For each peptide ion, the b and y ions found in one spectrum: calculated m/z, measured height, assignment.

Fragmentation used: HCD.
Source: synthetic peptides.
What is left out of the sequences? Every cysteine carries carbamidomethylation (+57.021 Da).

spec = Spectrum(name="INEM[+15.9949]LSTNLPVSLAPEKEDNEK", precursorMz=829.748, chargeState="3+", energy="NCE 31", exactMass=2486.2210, mz_array=np.array([147.113, 228.134, 276.155, 357.177, 381.685, 390.198, 494.733, 504.212, 505.225, 530.251, 586.793, 617.296, 630.309, 634.268, 679.844, 728.370, 762.363, 784.912, 805.376, 841.933, 891.405, 892.457, 919.419, 935.973, 988.458, 992.515, 1032.503, 1059.495, 1066.033, 1172.579, 1187.576, 1259.611, 1358.680, 1455.733, 1568.817]), intensity_array=np.array([12, 41, 4, 27, 2, 12, 30, 27, 15, 9, 6, 8, 14, 8, 4, 74, 14, 20, 6, 16, 5, 26, 12, 66, 100, 41, 16, 47, 12, 14, 4, 28, 7, 60, 2]), assignment=["y1", "b2", "y2", "b3", "y6^2", "y3", "y8^2", "b4", "y4", "y9^2", "y10^2", "b5", "y11^2", "y5", "y12^2", "y13^2", "y6", "y14^2", "b7", "y15^2", "y7", "y16^2", "b8", "y17^2", "y8", "y18^2", "b9", "y9", "y19^2", "y10", "y21^2", "y11", "y12", "y13", "y14"])

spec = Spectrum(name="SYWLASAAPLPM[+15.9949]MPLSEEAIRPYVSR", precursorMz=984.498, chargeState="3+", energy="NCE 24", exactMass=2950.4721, mz_array=np.array([251.103, 437.182, 550.266, 621.303, 708.335, 779.372, 850.409, 946.474, 947.462, 1051.542, 1087.061, 1090.600, 1122.579, 1166.095, 1201.614, 1258.156]), intensity_array=np.array([1, 10, 6, 6, 2, 3, 9, 10, 3, 100, 34, 1, 13, 21, 15, 3]), assignment=["b2", "b3", "b4", "b5", "b6", "b7", "b8", "y16^2", "b9", "y18^2", "y19^2", "y9", "y20^2", "y21^2", "y22^2", "y23^2"])

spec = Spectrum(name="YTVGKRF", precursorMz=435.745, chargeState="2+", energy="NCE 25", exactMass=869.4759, mz_array=np.array([166.086, 265.118, 303.690, 322.187, 353.206, 354.214, 450.282, 507.304, 606.372, 705.404, 707.420]), intensity_array=np.array([17, 42, 32, 4, 11, 49, 6, 65, 100, 4, 29]), assignment=["y1", "b2", "y5^2", "y2", "b6^2", "y6^2", "y3", "y4", "y5", "b6", "y6"])

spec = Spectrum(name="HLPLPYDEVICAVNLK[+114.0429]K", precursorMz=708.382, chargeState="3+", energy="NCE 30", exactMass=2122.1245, mz_array=np.array([147.113, 251.150, 279.674, 389.251, 418.719, 461.287, 473.761, 483.240, 502.335, 530.303, 532.774, 589.316, 616.378, 669.332, 715.446, 721.403, 786.483, 831.930, 836.430, 888.472, 936.998, 946.514, 965.473, 993.540, 1059.598, 1064.541, 1158.666, 1177.625]), intensity_array=np.array([14, 65, 4, 30, 10, 50, 15, 21, 19, 11, 14, 3, 44, 3, 38, 18, 48, 29, 26, 3, 15, 100, 87, 4, 47, 65, 6, 17]), assignment=["y1", "b2", "b5^2", "y2", "b7^2", "b4", "y7^2", "b8^2", "y3", "y8^2", "b9^2", "b10^2", "y4", "b11^2", "y5", "b6", "y6", "y13^2", "b7", "y14^2", "y15^2", "y7", "b8", "y16^2", "y8", "b9", "y9", "b10"])

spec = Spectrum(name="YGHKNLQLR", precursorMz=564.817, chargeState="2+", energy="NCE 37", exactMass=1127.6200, mz_array=np.array([175.119, 221.092, 288.203, 358.151, 386.245, 416.262, 454.775, 483.286, 486.246, 529.346, 600.289, 643.389, 713.373, 771.484, 841.432, 908.542, 965.564]), intensity_array=np.array([22, 2, 6, 26, 6, 8, 52, 21, 5, 19, 2, 90, 1, 100, 2, 7, 6]), assignment=["y1", "b2", "y2", "b3", "y6^2", "y3", "y7^2", "y8^2", "b4", "y4", "b5", "y5", "b6", "y6", "b7", "y7", "y8"])

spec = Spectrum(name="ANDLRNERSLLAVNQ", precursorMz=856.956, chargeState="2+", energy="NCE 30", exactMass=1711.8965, mz_array=np.array([147.076, 261.119, 301.114, 360.188, 414.198, 431.225, 485.247, 544.309, 570.299, 641.847, 650.360, 677.365, 706.902, 726.900, 764.416, 783.921, 813.385, 900.526, 969.486, 1143.612]), intensity_array=np.array([12, 17, 3, 4, 2, 2, 2, 2, 3, 6, 4, 4, 100, 10, 3, 17, 6, 5, 2, 4]), assignment=["y1", "y2", "b3", "y3", "b4", "y4", "b8^2", "y5", "b5", "b11^2", "y11^2", "b12^2", "y12^2", "b13^2", "y13^2", "b14^2", "b7", "y8", "b8", "y10"])

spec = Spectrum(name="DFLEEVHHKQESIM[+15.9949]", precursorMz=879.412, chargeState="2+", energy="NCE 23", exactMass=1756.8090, mz_array=np.array([166.053, 263.103, 279.137, 366.169, 376.187, 495.212, 505.229, 513.245, 562.779, 623.271, 627.301, 634.272, 691.822, 696.831, 733.340, 740.347, 748.364, 751.365, 796.889, 821.898, 870.399, 888.424, 1007.458, 1025.483, 1124.552, 1135.553, 1253.594, 1263.612, 1392.654, 1479.686]), intensity_array=np.array([13, 4, 19, 9, 4, 5, 4, 2, 2, 5, 7, 13, 6, 11, 7, 15, 8, 9, 100, 22, 92, 17, 8, 15, 30, 8, 2, 3, 3, 2]), assignment=["y1", "b2", "y2", "y3", "b3", "y4", "b4", "y8^2", "y9^2", "y5", "y10^2", "b5", "y11^2", "b11^2", "b6", "b12^2", "y12^2", "y6", "b13^2", "y13^2", "b7", "y7", "b8", "y8", "y9", "b9", "y10", "b10", "b11", "b12"])